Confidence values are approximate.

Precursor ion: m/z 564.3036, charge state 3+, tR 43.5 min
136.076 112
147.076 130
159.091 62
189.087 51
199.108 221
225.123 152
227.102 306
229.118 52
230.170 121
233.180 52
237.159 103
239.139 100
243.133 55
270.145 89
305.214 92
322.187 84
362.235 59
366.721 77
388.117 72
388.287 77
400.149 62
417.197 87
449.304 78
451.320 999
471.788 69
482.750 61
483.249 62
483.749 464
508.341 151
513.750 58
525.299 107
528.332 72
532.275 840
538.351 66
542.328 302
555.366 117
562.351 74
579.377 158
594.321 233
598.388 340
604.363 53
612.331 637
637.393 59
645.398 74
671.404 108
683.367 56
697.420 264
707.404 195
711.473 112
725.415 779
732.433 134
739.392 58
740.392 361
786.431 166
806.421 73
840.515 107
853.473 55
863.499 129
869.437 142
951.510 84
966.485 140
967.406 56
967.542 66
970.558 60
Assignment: [+304.2071]-GYSIPEC[+57.0215]Q[+0.9840]K[+304.2071]
Match confidence: confident
Elemental formula: C62[13C]14H121N13[15N]4O23S | Theoretical neutral mass: 1689.8893 Da | Error: -0.2 ppm | Intensity explained: 50% | Bond coverage: 7 of 8 | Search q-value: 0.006 | Neutral mass: 1689.889 Da | Residues the ladder does not order: C7-Q8
Fragment ions: Imm-Y 136.076, int(PE-CO) 199.108, int(PE) 227.102, cleaved tag 305.214, b1 362.235, y1 451.320, y5^2 483.749, b2 525.299, y2-H2O 562.351, b3-H2O 594.321, b3 612.331, a4 697.420, b4-H2O 707.404, b4 725.415, y3 740.392, y4 869.437, b6 951.510, y5 966.485

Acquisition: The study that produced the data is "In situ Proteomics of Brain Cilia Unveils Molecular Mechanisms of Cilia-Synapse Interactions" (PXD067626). Source organism: Mus musculus. Experimental condition: extract: streptavidin-enriched biotinylated proteins; fraction: fraction 4. The protease here was trypsin. These are HCD spectra.